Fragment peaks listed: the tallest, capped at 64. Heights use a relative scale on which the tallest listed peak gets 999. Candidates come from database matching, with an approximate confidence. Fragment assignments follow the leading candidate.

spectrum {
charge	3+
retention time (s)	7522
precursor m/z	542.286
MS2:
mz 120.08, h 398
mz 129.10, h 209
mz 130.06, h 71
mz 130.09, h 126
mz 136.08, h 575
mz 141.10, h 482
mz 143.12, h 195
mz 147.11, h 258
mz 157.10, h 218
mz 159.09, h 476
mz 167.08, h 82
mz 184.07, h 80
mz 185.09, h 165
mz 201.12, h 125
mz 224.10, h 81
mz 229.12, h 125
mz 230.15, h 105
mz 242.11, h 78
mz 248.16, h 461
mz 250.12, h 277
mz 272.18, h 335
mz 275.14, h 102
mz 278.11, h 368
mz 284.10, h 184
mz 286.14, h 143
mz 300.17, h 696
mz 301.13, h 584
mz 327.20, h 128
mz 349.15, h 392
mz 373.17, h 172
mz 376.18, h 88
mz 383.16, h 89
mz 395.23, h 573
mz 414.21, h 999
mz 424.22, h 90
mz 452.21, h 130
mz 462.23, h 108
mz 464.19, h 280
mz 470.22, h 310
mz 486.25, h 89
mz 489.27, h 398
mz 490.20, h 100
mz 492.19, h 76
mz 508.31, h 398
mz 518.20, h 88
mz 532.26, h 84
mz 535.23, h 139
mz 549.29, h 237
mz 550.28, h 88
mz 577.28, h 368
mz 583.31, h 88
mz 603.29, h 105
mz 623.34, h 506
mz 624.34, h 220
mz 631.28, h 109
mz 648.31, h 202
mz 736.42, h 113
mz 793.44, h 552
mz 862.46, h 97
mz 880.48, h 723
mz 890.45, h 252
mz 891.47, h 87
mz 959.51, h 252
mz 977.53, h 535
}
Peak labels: y1 +K = 147.11, y2 +T = 248.16, y3 +F = 395.23, y4 +I = 508.31, y5 +D = 623.34, y6 +I = 736.42, y7 +G = 793.44, y8 +S = 880.48, y9 +P = 977.53, y9++ = 489.27, b2 +IW = 300.17, b3 +N = 414.21, b4 +Y = 577.28, b5 +A = 648.31, y1-H2O = 129.10, y1-NH3 = 130.09, y2-H2O = 230.15, y8-H2O = 862.46, y9-H2O = 959.51, b5-NH3 = 631.28, a2 = 272.18, int PS-CO = 157.10, int PS-H2O = 167.08, int PS = 185.09, int ID-CO = 201.12, int PSG-H2O = 224.10, int ID = 229.12, int PSG = 242.11, int NY-CO = 250.12, int NY = 278.11, int GID = 286.14, int WN = 301.13, int NYA = 349.15, int SGID = 373.17, int DIF = 376.18, int WNY = 464.19, int PSGID = 470.22, int WNYA = 535.23, int PSGIDI = 583.31, Imm-F = 120.08, Imm-Y = 136.08, Imm-W = 159.09
Suggested sequence: IWNYAPSGIDIFTK, probability 99%
Molecular formula: C78H113N17O21 | Monoisotopic mass: 1623.8297 Da | Matched intensity: 81% | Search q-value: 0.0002 | Residues whose order the peaks leave open: I1-W2

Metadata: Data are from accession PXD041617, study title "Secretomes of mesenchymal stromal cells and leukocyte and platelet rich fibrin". Taxonomy: Homo sapiens. Experimental condition: material: L-PRF conditioned medium; extract: conditioned medium, 3 kDa ultrafiltration. Proteolysis: trypsin. The mass spectrometer used was LTQ Orbitrap Elite, with HCD as the fragmentation method.